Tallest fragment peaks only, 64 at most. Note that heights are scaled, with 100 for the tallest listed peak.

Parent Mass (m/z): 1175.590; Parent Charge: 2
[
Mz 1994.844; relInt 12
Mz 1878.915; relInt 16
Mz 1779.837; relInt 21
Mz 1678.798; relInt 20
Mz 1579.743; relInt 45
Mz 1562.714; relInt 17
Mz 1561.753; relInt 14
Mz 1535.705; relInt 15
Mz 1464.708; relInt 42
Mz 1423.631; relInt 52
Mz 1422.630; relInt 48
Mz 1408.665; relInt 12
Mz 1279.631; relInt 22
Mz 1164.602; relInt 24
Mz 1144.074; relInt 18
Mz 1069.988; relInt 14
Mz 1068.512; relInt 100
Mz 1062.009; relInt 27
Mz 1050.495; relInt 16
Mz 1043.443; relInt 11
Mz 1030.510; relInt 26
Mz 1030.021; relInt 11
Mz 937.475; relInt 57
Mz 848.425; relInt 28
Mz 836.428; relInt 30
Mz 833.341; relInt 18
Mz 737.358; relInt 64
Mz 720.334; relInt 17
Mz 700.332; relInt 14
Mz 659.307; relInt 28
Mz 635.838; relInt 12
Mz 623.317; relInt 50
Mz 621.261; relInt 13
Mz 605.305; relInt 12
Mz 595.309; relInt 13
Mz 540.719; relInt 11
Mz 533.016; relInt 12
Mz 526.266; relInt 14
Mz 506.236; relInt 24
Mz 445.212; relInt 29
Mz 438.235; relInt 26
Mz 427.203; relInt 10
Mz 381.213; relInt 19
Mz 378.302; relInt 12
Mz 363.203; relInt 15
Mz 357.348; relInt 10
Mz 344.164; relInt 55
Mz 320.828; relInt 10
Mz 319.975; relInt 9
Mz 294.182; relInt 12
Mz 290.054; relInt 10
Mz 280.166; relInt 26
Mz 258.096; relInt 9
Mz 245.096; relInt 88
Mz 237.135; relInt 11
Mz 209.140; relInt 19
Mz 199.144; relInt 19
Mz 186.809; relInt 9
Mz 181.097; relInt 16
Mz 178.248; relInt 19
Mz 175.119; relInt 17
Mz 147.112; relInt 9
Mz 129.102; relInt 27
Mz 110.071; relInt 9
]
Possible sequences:
1. KVPM(+15.99)VTVDGQDNITVNGQGSFK: 99%
Molecular formula: C100H164N28O35S
Monoisotopic mass: 2349.1635 Da
Explained intensity: 46%
Bond coverage: 16 of 21
Marked peaks: 129.102 [y1-H2O], 147.112 [y1], 294.182 [y2], 344.164 [VPM(+15.99) internal], 363.203 [y3-H2O], 381.213 [y3], 438.235 [y4], 445.212 [PM(+15.99)VT internal], 605.305 [y6-H2O], 623.317 [y6], 659.307 [PM(+15.99)VTVD internal], 720.334 [y7-NH3], 737.358 [y7], 836.428 [y8], 937.475 [y9], 1062.009 [y20²⁺], 1164.602 [y11], 1279.631 [y12], 1464.708 [y14], 1562.714 [y15-NH3], 1579.743 [y15], 1678.798 [y16], 1779.837 [y17], 1878.915 [y18]

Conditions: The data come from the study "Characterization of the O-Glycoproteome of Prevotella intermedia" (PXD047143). Material from Prevotella intermedia ATCC 25611 = DSM 20706 was analysed. Recorded for this sample: strain: ATCC 25611. Proteolysis was carried out with trypsin. Acquired on Orbitrap Fusion Lumos.